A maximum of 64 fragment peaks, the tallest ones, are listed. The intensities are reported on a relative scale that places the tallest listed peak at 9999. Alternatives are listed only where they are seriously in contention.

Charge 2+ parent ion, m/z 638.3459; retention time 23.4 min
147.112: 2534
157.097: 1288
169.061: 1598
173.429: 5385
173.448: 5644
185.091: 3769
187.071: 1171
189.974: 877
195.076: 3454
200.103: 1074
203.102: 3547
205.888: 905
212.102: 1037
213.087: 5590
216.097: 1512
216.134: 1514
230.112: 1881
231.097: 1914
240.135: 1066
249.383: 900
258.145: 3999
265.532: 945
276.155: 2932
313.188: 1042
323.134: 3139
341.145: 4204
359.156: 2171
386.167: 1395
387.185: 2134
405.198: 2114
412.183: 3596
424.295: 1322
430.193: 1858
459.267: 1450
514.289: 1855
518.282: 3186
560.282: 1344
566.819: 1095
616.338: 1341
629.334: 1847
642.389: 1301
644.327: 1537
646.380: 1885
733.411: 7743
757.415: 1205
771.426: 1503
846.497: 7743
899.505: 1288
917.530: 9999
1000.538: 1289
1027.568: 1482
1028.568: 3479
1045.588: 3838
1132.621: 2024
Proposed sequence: (+42.01)-TSQALSKLEEK
Match confidence: 80%
Alternatives: none of these (20%)
Ions assigned:
ion	m/z
y(1)	147.11
y(2)	276.16
y(3)	405.20
y(4)	518.28
y(5)	646.38
y(6)	733.41
y(7)	846.50
y(8)	917.53
y(8)²⁺	459.27
y(9)	1045.59
y(10)	1132.62
y(10)²⁺	566.82
b(2)	231.10
b(3)	359.16
b(4)	430.19
b(9)	1000.54
y(2)-H2O	258.15
y(3)-H2O	387.19
y(9)-H2O	1027.57
y(9)-NH3	1028.57
y(9)-H2O²⁺	514.29
b(2)-H2O	213.09
b(3)-H2O	341.15
b(4)-H2O	412.18
a(2)	203.10
parent-H2O²⁺	629.33
QA internal	200.10
SQ internal	216.10
SK internal	216.13
QAL internal	313.19

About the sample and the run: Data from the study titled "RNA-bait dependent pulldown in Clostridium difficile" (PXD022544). The sample under study is from Clostridioides difficile 630. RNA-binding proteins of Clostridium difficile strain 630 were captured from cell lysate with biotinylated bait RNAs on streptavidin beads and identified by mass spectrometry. Conditions of this sample: strain: 630; material: cell lysate; extract: RNA-bait pull-down eluate (streptavidin beads). Proteins were proteolysed with trypsin. Setup: Orbitrap Fusion, HCD.